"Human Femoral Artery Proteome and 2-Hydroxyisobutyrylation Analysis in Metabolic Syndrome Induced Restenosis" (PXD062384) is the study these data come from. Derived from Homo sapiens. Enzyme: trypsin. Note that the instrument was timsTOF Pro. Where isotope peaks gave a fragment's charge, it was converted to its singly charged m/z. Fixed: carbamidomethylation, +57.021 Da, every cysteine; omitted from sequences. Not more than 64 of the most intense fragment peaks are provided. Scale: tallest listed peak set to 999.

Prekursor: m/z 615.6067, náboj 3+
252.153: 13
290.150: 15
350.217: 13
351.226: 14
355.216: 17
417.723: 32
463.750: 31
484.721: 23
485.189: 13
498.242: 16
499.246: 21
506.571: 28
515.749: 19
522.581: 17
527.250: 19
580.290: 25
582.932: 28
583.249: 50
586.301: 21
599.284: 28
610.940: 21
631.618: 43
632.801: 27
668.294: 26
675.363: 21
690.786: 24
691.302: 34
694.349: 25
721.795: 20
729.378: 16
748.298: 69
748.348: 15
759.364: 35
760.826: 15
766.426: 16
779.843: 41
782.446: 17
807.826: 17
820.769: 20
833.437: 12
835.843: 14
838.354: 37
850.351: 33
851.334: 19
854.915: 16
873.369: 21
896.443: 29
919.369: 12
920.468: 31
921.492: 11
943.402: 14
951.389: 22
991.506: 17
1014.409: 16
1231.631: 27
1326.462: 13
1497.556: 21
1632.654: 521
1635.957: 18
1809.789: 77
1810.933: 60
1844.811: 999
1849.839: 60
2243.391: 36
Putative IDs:
1. VIHDVCRN[Deamidated]GECVN[Deamidated]DR (confidence 95%)
Modifications: deamidation on N8 and deamidation on N13
Calculated mass: 1843.7941 Da
Mass error: +2.2 ppm
Intensity explained: 57%
Bond coverage: 7 of 14
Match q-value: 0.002
Protein's organism: Homo sapiens
What each peak is: p = 1844.811, y13 = 1632.654, y12 2+ = 748.298, y7 = 850.351, y11 2+ = 690.786, y14 2+ = 873.369, y13-H2O 2+ = 807.826, b8 2+ = 498.242, y2 = 290.150, b14 2+ = 835.843, b3 = 350.217